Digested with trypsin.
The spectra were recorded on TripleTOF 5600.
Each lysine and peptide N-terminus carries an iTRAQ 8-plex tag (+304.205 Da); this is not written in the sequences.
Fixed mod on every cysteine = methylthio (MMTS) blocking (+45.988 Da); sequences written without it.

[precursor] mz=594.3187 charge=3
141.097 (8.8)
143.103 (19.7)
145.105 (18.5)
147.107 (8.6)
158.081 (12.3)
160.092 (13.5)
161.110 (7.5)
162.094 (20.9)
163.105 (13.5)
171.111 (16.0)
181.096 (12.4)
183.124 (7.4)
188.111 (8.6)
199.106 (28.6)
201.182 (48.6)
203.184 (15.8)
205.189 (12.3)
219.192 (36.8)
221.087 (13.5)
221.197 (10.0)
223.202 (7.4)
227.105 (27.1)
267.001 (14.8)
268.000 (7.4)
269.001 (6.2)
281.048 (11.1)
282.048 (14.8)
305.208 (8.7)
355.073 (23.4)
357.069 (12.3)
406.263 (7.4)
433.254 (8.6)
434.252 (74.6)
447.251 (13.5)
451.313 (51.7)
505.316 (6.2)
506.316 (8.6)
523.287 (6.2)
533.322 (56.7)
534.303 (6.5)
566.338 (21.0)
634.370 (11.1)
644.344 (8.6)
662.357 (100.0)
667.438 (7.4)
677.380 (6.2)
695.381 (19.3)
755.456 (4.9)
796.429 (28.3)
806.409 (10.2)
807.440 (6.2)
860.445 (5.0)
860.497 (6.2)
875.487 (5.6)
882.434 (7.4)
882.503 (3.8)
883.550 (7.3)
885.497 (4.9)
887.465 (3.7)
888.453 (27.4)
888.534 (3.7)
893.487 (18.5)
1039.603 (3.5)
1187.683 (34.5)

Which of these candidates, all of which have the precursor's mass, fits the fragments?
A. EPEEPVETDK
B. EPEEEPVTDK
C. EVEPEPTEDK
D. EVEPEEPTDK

C. Match counts for b and y ions: 4 for A, 3 for B, 10 for C and 8 for D.

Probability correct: 99%
Identified fragments: 662.36 [b3] | 434.25 [b1] | 533.32 [b2] | 451.31 [y1] | 199.11 [internal-PT] | 796.43 [y4] | 888.45 [b5] | 566.34 [y2] | 695.38 [y3] | 893.49 [y5] | 171.11 [internal-PT-CO] | 447.25 [y5++] | 181.10 [internal-PT-H2O] | 634.37 [a3] | 305.21 [whole tag] | 644.34 [b3-H2O] | 406.26 [a1] | 505.32 [a2] | 677.38 [y3-H2O]